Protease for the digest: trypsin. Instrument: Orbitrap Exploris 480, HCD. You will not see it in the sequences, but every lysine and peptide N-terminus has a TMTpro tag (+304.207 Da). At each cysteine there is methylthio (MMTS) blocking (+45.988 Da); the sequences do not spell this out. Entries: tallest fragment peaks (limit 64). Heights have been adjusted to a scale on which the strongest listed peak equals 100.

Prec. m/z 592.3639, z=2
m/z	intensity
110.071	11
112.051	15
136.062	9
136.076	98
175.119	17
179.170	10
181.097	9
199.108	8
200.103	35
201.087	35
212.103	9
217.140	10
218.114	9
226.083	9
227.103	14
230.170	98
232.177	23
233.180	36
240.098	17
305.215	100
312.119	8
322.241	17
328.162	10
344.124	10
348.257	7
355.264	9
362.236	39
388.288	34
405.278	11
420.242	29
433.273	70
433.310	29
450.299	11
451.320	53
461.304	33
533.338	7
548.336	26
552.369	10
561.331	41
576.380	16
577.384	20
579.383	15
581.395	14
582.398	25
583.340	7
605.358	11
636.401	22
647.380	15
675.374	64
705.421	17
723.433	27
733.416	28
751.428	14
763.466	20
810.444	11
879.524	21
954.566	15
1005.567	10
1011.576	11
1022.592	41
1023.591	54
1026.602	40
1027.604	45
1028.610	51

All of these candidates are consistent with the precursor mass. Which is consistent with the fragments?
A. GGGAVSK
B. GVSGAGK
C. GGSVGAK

B = GVSGAGK. Count the b and y ions that match: 3 for A, 9 for B and 5 for C.

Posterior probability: 0.95
Peak identities: tag ion 305.215; b1 362.236; a2 433.310; y1 451.320; b2 461.304; b3 548.336; y3 579.383; b4 605.358; y4 636.401; y5-H2O 705.421; y5 723.433; b6 733.416